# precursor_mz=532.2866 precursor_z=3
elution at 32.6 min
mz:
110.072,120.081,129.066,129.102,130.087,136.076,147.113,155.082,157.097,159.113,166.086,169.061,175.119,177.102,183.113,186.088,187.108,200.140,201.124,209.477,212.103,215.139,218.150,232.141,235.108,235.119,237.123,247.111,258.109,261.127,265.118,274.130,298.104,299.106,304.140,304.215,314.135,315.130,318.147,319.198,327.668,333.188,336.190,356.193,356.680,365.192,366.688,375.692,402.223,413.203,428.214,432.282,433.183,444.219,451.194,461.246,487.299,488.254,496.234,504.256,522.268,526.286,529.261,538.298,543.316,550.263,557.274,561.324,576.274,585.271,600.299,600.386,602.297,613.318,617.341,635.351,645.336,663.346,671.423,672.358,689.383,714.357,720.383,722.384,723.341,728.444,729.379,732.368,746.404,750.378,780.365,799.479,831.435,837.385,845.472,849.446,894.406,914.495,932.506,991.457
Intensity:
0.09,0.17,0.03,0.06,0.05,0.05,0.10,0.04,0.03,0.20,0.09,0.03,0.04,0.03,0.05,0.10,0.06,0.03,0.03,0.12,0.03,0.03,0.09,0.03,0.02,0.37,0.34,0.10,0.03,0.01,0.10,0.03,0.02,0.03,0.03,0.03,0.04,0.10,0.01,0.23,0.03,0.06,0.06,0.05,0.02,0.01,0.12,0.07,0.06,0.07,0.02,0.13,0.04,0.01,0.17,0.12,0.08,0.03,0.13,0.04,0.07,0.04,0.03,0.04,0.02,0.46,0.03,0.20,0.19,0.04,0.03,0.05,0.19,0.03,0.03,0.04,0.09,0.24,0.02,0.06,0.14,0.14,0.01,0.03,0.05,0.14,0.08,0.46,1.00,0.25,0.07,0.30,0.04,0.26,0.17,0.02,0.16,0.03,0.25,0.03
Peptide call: HPSEVLSVGQEITAK, 0.99
Theoretical neutral mass: 1593.8362 Da; Error: +1.1 ppm; Explained intensity: 61%; Bond coverage: 12 of 14; Source protein: 30S ribosomal protein S1 (rpsA, Q0KDH6); Precursor neutral mass: 1593.838 Da
Fragment assignments: 110.072 = Imm-H; 129.102 = y1-H2O; 130.087 = y1-NH3; 147.113 = y1; 157.097 = int. VG; 159.113 = int. SV-CO; 186.088 = int. GQ; 187.108 = int. SV; 200.140 = y2-H2O; 201.124 = y2-NH3; 215.139 = int. IT; 218.150 = y2; 235.119 = b2; 258.109 = int. QE; 304.140 = b3-H2O; 314.135 = int. PSE; 315.130 = int. GQE; 319.198 = y3; 336.190 = y6-H2O 2+; 365.192 = y7-NH3 2+; 366.688 = b7-H2O 2+; 375.692 = b7 2+; 413.203 = int. PSEV; 428.214 = int. GQEI; 432.282 = y4; 433.183 = b4-H2O; 451.194 = b4; 522.268 = a5; 526.286 = precursor-H2O 3+; 543.316 = y5-H2O; 550.263 = b5; 561.324 = y5; 613.318 = int. PSEVLS; 635.351 = a6; 645.336 = b6-H2O; 663.346 = b6; 672.358 = y6-NH3; 689.383 = y6; 722.384 = a7; 729.379 = y7-NH3; 732.368 = b7-H2O; 746.404 = y7; 750.378 = b7; 831.435 = b8-H2O; 845.472 = y8; 849.446 = b8; 914.495 = y9-H2O; 932.506 = y9

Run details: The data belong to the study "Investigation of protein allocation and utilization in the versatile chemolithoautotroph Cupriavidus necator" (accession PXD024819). The specimen is from Cupriavidus necator H16. Bead-beating lysis in urea/TEAB, DTT reduction, chloroacetamide alkylation, Lys-C and trypsin digestion, SPE cleanup; nanoLC C18 (50 cm) 90 min gradient on Q Exactive HF, data-dependent top-8 acquisition, label-free. Conditions of this sample: strain: H16 (DSM 428); genome: GCA_000009285.2; material: whole cells; setting: chemostat steady state; medium: minimal medium, ammonium limitation (fructose carbon source); dilution rate: 0.25 per hour. Protease used: trypsin. For these measurements the instrument was Q Exactive HF and fragmentation was done by HCD.